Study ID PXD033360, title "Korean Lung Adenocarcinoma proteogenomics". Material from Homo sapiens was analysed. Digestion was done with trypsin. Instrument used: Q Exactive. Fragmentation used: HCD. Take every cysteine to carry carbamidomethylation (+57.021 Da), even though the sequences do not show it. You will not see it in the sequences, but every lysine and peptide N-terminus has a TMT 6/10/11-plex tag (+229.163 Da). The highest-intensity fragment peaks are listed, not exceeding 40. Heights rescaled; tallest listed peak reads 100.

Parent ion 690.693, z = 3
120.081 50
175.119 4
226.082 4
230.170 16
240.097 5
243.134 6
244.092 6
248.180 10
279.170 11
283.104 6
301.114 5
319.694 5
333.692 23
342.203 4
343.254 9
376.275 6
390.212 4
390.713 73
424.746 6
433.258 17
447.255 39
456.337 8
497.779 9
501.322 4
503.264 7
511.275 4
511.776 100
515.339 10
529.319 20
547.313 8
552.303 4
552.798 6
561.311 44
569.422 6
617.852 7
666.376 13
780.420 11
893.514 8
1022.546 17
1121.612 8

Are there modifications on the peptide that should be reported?
No reportable modification.

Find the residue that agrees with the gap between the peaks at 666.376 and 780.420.
Peak-to-peak difference 114.044; matches asparagine (N), residue mass 114.043.

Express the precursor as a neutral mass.
Take the m/z, subtract 1.00728, multiply what remains by 3, and you get 2069.057 Da.

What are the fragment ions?
m/z 279.170: y2 +FI
m/z 343.254: b1 +L
m/z 529.319: b3 +GE
m/z 666.376: b4 +H
m/z 333.692: b4^2
m/z 780.420: b5 +N
m/z 390.713: b5^2
m/z 447.255: b6^2 +I
m/z 1022.546: b7 +E
m/z 511.776: b7^2
m/z 1121.612: b8 +V
m/z 561.311: b8^2
m/z 617.852: b9^2 +L
m/z 503.264: b7-NH3^2
m/z 552.303: b8-H2O^2
m/z 552.798: b8-NH3^2
m/z 501.322: a3
m/z 226.082: NE-H2O internal
m/z 243.134: IE internal
m/z 244.092: NE internal
m/z 283.104: EGN-H2O internal
m/z 301.114: EGN internal
m/z 342.203: IEV internal
m/z 120.081: Imm-F
m/z 230.170: cleaved tag

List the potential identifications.
LGEHNIEVLEGNEQFI
Conf.: 99%
Other possibilities: none

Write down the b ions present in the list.
b1, b3, b4, b5, b6, b7, b8 and b9.

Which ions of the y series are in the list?
y2.